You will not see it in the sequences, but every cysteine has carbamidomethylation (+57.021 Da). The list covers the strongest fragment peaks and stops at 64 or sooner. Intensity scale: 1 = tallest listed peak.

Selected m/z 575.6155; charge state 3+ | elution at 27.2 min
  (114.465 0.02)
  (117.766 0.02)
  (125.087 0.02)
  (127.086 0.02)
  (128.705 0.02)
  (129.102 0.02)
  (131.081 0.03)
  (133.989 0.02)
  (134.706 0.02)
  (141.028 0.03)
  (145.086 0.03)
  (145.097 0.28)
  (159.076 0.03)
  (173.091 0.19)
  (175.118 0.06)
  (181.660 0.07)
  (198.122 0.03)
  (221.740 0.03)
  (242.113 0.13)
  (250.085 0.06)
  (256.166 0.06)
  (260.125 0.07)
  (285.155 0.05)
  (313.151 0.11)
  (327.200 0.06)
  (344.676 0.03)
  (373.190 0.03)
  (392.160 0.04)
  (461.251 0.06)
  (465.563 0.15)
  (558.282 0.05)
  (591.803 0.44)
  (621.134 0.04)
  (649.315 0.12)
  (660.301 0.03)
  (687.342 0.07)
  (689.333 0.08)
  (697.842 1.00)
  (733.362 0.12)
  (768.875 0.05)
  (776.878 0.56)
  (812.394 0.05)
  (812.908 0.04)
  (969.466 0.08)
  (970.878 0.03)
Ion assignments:
175.118  y1 +R
145.086  y2²⁺ +N
461.251  y4 +AT
687.342  y6 +PE
969.466  y9 +PGQ
591.803  y11²⁺ +GR
649.315  y12²⁺ +D
697.842  y13²⁺ +P
733.362  y14²⁺ +A
776.878  y15²⁺ +S
812.394  y16²⁺ +A
173.091  b2 +TA
260.125  b3 +S
689.333  y13-NH3²⁺
242.113  b3-H2O
313.151  b4-H2O
145.097  a2
131.081  int. AS-CO
159.076  int. AS
Shortlist:
#1 TASAPDGRPGQPEATNR	0.99
Mods: none
Backbone bonds with an ion: 11 of 16
Protein: Probable transcriptional regulatory protein (Probably TetR-family) (Rv2506, O06169)
Position in protein: 2-18
Species: Mycobacterium tuberculosis

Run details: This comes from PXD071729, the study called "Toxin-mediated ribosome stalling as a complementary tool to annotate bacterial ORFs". Taxon: Mycobacterium tuberculosis H37Rv. Proteins were proteolysed with trypsin. Measurements were performed with Orbitrap Eclipse as the instrument.